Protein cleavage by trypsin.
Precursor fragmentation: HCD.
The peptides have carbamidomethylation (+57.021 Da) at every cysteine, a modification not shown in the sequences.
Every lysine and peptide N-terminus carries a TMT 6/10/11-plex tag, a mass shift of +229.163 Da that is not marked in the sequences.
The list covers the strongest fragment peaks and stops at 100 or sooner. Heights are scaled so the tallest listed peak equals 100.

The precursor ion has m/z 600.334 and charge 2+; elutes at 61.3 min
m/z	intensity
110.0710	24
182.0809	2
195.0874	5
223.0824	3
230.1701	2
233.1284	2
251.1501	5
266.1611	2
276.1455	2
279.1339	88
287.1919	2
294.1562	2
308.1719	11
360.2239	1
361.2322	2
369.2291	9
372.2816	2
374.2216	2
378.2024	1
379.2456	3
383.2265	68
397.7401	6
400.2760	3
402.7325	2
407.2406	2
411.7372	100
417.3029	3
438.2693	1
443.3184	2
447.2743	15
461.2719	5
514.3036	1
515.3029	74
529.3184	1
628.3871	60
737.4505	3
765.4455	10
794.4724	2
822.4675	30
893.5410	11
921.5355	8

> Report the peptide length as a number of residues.
Number of residues: 9.

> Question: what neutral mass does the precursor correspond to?
It comes to 1198.653 Da, via (m/z − 1.00728) × 2.

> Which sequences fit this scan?
GIDIHGVPY
Certainty: confident, 99%

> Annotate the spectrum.
110.0710 imm. H
182.0809 y1
195.0874 int. HG
230.1701 tag ion
251.1501 int. IH
279.1339 y2
287.1919 b1
294.1562 int. HGV
308.1719 int. IHG
372.2816 a2
374.2216 b5-H2O++
378.2024 y3
383.2265 b5++
400.2760 b2
402.7325 b6-H2O++
407.2406 int. IHGV
411.7372 b6++
461.2719 b7++
515.3029 b3
628.3871 b4
737.4505 a5
765.4455 b5
794.4724 a6
822.4675 b6
893.5410 a7
921.5355 b7

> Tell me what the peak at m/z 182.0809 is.
m/z 182.0809 is due to y1, that is, the last residue (Y), charge 1+.

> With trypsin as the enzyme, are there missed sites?
Missed cleavages: none.